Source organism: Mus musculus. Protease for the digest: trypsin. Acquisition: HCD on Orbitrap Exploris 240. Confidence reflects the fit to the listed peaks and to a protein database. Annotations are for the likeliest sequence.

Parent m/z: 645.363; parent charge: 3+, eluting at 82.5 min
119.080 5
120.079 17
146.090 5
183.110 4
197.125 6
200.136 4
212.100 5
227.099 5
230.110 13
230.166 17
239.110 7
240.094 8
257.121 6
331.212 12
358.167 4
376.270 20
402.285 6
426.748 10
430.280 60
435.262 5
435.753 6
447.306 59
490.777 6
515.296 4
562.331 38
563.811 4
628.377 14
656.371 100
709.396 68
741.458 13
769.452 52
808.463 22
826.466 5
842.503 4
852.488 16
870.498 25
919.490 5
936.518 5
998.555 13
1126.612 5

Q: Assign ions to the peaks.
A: b4 656.371, y4 709.396, b2 430.280, y2 447.306, b5 769.452, y3 562.331, b6 870.498, y5 808.463, y1 376.270, imm F 120.079, whole tag 230.166, b6-H2O 852.488, a4 628.377, internal TQ 230.110, a5 741.458, b7 998.555, b1 331.212, a2 402.285, internal QQ 257.121, internal VP 197.125, y6 936.518, internal PE 227.099, b8 1126.612, internal TQ-H2O 212.100, y6-NH3 919.490, internal TQQ 358.167, a6 842.503

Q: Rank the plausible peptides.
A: [+229.1629]-TVPELTQQVFDAK[+229.1629] - high

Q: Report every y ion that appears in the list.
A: y1, y2, y3, y4, y5 and y6.

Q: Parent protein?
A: Tubulin beta-5 chain (Tubb5, P99024), residues 285 to 297.